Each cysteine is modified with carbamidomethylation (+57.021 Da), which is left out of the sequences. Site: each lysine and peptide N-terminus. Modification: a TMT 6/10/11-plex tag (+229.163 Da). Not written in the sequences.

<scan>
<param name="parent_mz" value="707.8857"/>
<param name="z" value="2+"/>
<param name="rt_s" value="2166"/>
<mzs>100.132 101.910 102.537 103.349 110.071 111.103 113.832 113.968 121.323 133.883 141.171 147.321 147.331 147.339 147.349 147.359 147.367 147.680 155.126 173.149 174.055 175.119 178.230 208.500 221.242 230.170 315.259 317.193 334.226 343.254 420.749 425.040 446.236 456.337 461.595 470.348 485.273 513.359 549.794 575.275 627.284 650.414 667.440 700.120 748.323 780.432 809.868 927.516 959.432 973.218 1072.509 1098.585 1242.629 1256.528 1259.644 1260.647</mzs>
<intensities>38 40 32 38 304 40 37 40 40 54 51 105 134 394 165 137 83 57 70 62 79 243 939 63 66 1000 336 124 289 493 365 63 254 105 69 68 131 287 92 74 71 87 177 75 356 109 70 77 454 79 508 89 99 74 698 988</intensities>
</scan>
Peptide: LLGHW[+3.9949]EEAAR (highly likely)
Modified residues: oxidation to kynurenine on W5 | Chemical formula: C60[13C]4H100N17[15N]O18 | Mass error: +0.1 ppm | Matched intensity: 48% | Species: Rattus norvegicus | Precursor neutral mass: 1413.757 Da
Explained peaks: 230.170 cleaved tag | 1072.509 y9 | 343.254 b1 | 959.432 y8 | 420.749 b5 2+ | 748.323 y6-NH3 | 315.259 a1 | 110.071 H immonium | 513.359 b3 | 446.236 y4 | 175.119 y1 | 485.273 b6 2+ | 317.193 y3 | 456.337 b2 | 549.794 b7 2+ | 1098.585 b7 | 650.414 b4 | 575.275 y5

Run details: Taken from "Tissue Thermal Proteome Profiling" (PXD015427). This sample is of Rattus norvegicus origin. The digesting enzyme was trypsin. Fragmentation: HCD; instrument: Q Exactive.